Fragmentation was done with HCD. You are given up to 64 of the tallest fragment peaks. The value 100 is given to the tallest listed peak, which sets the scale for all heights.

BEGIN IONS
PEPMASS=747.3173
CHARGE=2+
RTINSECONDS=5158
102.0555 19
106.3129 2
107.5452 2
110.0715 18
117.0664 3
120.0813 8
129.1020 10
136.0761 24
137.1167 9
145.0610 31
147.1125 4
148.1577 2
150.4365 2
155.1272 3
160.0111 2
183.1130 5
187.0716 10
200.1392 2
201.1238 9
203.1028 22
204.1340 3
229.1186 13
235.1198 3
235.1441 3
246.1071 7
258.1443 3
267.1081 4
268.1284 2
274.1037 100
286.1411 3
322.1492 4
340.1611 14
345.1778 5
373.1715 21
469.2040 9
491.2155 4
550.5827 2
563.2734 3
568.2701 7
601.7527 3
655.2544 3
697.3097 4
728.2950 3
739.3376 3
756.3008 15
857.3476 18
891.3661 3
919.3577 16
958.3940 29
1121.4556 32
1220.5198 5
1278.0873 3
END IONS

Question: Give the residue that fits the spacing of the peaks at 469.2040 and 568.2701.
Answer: Gap 99.0661: valine (V), residue mass 99.0684.

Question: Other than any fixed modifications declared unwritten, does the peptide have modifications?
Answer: Yes. Reportable: carbamidomethylation on C7 and deamidation on Q8.

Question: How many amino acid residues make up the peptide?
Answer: It has 13 residues.

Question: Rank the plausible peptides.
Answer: SGEVYTC(+57.02)Q(+0.98)VEHPS (99%)

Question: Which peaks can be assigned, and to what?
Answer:
102.0555  immonium E
110.0715  immonium H
117.0664  a2
136.0761  immonium Y
145.0610  b2
187.0716  int. GE
201.1238  int. EV-CO
203.1028  y2
229.1186  int. EV
235.1198  int. HP
246.1071  a3
267.1081  int. EH
268.1284  int. GEV-H2O
274.1037  b3
286.1411  int. GEV
322.1492  y3-H2O
340.1611  y3
345.1778  a4
373.1715  b4
469.2040  y4
568.2701  y5
697.3097  y6
857.3476  y7
958.3940  y8
1121.4556  y9
1220.5198  y10

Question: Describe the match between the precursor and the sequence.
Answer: Error +4.0 ppm vs. calculated m/z 747.3143.

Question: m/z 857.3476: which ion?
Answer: At m/z 857.3476: y7, corresponding to the last 7 residues (CQVEHPS), charge 1+.